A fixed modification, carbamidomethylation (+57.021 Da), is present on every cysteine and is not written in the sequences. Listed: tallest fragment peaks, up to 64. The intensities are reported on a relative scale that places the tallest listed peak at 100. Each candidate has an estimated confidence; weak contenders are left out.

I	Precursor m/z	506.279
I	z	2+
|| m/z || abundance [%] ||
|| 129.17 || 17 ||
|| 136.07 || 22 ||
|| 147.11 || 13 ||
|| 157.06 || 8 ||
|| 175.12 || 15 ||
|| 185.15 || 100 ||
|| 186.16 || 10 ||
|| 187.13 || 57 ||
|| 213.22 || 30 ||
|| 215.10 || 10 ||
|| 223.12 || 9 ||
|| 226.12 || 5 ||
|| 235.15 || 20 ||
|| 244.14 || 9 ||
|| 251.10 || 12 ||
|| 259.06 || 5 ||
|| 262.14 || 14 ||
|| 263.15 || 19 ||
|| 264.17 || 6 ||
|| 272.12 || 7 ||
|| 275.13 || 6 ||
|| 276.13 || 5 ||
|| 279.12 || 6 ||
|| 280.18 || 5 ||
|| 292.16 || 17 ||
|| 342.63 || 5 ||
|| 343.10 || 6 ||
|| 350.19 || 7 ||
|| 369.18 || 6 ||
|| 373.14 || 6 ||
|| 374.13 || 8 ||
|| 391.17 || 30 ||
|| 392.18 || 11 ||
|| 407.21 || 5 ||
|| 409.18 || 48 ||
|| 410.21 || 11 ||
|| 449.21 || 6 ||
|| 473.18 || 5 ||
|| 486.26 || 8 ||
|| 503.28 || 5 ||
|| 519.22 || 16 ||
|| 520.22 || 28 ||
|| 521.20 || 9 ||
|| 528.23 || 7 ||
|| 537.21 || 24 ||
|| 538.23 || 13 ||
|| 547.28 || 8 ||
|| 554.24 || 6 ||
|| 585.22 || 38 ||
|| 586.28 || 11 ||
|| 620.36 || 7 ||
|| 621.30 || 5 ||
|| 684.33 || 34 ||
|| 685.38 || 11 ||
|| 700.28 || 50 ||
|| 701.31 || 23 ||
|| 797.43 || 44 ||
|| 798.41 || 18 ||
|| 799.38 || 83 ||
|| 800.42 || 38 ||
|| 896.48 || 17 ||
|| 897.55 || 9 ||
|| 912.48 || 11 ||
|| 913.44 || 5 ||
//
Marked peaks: y1 +K 147.11; y2 +D 262.14; y3 +F 409.18; y4 +Q 537.21; y5 +Y 700.28; y6 +V 799.38; y7 +I 912.48; b2 +VI 213.22; y1-18 129.17; y2-18 244.14; y4-18 519.22; y4-17 520.22; a2 185.15; y3-18 or y6-18^2 391.17; imm(Y) 136.07; y3 M+1 410.21; y4-17 M+1 521.20; y5 M+1 701.31; y6 M+1 800.42; y7 M+1 913.44
Top hit: VIVYQFDK
ID confidence: 0.99
Mods: none; Formula: C49H74N10O13; Source protein: Methyl-accepting chemotaxis sensory transducer with GAF sensor (Tery_0715, Q118C6); Position in protein: 141-148; Protein's organism: Trichodesmium erythraeum

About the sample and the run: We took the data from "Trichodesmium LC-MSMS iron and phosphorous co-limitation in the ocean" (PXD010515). Taxon: Trichodesmium erythraeum IMS101. Conditions of this sample: strain: IMS101. The protease here was trypsin. For these measurements the instrument was Orbitrap Fusion. MS2 resolution: low (0.5 m/z tolerance).